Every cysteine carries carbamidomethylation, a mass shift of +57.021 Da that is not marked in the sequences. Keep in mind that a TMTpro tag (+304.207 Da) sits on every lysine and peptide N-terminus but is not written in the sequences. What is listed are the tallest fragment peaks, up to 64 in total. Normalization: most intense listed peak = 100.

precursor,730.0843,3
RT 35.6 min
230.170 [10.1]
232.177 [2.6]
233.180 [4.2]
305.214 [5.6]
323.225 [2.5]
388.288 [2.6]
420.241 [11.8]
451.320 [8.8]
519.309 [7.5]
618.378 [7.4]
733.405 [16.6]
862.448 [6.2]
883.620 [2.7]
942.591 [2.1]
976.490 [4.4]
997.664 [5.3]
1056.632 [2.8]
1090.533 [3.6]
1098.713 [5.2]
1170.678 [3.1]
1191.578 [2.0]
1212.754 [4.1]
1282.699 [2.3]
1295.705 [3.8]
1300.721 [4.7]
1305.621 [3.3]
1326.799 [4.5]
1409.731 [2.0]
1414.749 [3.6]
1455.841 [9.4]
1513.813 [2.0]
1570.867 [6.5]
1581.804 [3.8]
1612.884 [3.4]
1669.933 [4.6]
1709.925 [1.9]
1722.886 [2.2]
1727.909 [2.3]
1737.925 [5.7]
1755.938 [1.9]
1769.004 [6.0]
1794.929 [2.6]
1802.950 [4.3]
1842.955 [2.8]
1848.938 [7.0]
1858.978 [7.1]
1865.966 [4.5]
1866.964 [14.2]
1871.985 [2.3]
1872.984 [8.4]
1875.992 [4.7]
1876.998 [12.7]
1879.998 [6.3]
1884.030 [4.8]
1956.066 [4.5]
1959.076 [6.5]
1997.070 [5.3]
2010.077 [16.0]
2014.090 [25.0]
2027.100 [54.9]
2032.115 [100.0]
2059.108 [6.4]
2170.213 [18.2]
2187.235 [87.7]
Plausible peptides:
1. DVVDENNTNKK - very high
Formula: C75[13C]21H161N19[15N]6O31; Theoretical neutral mass: 2187.2317 Da; Error: -0.3 ppm; Intensity explained: 22%; Bonds covered: 10 of 10; Taxon: Rattus norvegicus
Annotated peaks: y1 +K = 451.32; y2 +K = 883.62; y3 +N = 997.66; y4 +T = 1098.71; y5 +N = 1212.75; y6 +N = 1326.80; y7 +E = 1455.84; y8 +D = 1570.87; y9 +V = 1669.93; y10 +V = 1769.00; b1 +D = 420.24; b2 +V = 519.31; b3 +V = 618.38; b4 +D = 733.41; b5 +E = 862.45; b6 +N = 976.49; b7 +N = 1090.53; b8 +T = 1191.58; b9 +N = 1305.62; b10 +K = 1737.93; a10 = 1709.93; whole tag = 305.21

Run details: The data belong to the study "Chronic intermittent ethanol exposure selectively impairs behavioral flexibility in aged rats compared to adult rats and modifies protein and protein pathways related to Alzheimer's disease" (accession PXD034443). The sample is from Rattus norvegicus. Sample details: material: hippocampus; time: young adult (8 weeks old at start); tmt mix: ethanol gavage and water gavage rats; fraction: 22. The digestion used trypsin. Tandem mass spectra were obtained on Q Exactive HF.